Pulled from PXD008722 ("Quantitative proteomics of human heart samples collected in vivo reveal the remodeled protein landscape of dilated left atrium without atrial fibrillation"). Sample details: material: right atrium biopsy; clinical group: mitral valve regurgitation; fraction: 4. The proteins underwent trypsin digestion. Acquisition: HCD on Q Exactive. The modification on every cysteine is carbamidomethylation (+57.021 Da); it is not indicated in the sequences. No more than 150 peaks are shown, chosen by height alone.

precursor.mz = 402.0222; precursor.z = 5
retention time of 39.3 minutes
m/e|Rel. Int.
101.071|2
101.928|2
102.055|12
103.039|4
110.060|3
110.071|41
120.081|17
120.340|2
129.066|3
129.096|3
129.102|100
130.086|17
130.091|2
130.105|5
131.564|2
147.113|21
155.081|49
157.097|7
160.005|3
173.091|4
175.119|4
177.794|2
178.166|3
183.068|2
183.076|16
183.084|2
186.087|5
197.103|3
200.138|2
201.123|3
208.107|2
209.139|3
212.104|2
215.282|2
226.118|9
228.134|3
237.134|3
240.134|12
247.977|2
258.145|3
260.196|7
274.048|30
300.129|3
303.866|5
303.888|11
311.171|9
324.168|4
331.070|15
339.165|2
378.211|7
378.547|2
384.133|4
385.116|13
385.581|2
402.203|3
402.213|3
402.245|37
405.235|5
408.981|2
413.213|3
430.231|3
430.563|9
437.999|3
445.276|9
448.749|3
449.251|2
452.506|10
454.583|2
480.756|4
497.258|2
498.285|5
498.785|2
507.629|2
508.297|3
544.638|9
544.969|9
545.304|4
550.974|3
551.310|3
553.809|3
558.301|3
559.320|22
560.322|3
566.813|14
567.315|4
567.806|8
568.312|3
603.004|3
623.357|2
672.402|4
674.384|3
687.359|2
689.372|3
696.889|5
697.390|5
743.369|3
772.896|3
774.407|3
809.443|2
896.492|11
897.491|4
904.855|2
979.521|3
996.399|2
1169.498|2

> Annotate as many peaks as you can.
  147.113 y1
  260.196 y2
  445.276 y4
  559.320 y5
  672.402 y6
  405.235 y7^2
  896.492 y8
  448.749 y8^2
  498.285 y9^2
  566.813 y10^2
  378.211 y10^3
  623.357 y11^2
  696.889 y12^2
  507.629 y13^3
  129.102 y1-H2O
  130.086 y1-NH3
  558.301 y10-NH3^2
  183.076 b2-H2O
  339.165 b4-H2O
  743.369 b7-H2O
  497.258 b9-H2O^2
  772.896 b14-NH3^2
  102.055 a1
  173.091 a2
  228.134 internal AGV
  300.129 internal NAN
  324.168 internal HVS
  413.213 internal LNAN
  110.071 imm. H
  120.081 imm. F
  130.105 y1-H2O 13C
  378.547 y10^3 13C
  449.251 y8^2 13C
  498.785 y9^2 13C
  560.322 y5 13C
  567.315 y10^2 13C
  697.390 y12^2 13C
  897.491 y8 13C

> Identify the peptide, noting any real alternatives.
EAGVEKFIHVSHLNANIK, confident, 99%

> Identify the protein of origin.
NADH dehydrogenase [ubiquinone] 1 alpha subcomplex subunit 9, mitochondrial (NDUFA9, Q16795), residues 158 to 175.